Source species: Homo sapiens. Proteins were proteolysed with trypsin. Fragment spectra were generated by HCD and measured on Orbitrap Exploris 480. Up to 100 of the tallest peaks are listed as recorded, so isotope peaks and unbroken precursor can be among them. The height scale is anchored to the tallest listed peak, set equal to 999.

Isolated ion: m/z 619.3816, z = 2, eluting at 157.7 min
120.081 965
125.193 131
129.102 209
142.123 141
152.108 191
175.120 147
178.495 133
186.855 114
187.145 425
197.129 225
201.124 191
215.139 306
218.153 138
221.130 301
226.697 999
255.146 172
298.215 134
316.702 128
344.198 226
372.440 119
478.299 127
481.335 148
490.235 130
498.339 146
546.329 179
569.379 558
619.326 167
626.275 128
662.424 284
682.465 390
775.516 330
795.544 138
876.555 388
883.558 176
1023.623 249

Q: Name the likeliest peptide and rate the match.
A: LTFTLALFIAK
Conf.: confident

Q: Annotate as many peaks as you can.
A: 120.081 -> Imm-F, 129.102 -> y_1-H2O, 187.145 -> a_2, 197.129 -> b_2-H2O, 201.124 -> y_2-NH3, 215.139 -> b_2, 218.153 -> y_2, 344.198 -> b_3-H2O, 478.299 -> y_4, 662.424 -> y_6, 876.555 -> y_8, 1023.623 -> y_9

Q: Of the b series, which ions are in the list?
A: b2.

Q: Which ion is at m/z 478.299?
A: For m/z 478.299, the assignment is y_4: the last 4 residues (FIAK), charge 1+.